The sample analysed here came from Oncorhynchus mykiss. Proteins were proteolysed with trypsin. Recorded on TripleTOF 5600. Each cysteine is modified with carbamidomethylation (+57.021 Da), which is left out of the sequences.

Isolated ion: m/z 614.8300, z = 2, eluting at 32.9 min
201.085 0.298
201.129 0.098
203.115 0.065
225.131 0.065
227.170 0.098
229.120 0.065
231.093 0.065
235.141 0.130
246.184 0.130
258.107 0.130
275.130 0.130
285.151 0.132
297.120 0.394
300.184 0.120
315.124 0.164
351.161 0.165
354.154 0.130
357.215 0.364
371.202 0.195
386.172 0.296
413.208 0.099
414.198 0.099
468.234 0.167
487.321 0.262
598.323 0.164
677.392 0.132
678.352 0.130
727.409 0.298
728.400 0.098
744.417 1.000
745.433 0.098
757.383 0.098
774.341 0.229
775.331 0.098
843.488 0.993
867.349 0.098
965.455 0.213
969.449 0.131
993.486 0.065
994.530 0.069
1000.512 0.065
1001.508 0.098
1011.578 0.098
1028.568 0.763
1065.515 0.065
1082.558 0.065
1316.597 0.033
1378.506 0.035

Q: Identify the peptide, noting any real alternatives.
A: AEGQVQELQVK
Reliability: confident
Close rivals: nothing close

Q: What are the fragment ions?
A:
246.184  y2
487.321  y4
744.417  y6
843.488  y7
1028.568  y9
201.085  b2
258.107  b3
386.172  b4
1082.558  b10
357.215  y3-17
727.409  y6-17
965.455  b9-18
1065.515  b10-17
285.151  internal GQV
414.198  internal EGQV